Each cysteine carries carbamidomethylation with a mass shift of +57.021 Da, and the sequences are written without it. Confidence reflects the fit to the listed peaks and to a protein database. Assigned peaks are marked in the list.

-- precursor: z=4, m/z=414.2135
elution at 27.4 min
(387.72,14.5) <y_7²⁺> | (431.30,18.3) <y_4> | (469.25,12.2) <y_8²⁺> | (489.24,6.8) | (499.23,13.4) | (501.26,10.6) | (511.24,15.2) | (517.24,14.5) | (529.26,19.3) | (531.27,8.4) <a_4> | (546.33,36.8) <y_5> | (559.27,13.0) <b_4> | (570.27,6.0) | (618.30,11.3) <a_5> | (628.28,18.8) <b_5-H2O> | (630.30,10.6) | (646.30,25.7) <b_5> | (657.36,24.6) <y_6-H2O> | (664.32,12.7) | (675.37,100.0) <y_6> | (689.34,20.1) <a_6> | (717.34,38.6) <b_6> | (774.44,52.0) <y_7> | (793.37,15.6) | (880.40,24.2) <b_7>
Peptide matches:
- SERWSAYVEDGKVK	confident, 99%
Modifications: none
Mass error: +5.5 ppm
Explained intensity: 77%
Measured neutral mass: 1652.825 Da
Order not fixed by the main ion series: S1-W4, G11-K14

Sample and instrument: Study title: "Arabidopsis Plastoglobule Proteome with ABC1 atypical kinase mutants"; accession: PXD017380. The sample was taken from Arabidopsis thaliana. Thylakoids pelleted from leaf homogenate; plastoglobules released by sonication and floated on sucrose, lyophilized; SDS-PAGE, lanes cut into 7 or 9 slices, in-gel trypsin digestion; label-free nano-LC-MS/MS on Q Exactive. Experimental condition: strain: Col-0; time: 2.5 weeks growth; medium: soil, 16 hour photoperiod. Proteolytic enzyme: trypsin. The instrument used was Q Exactive.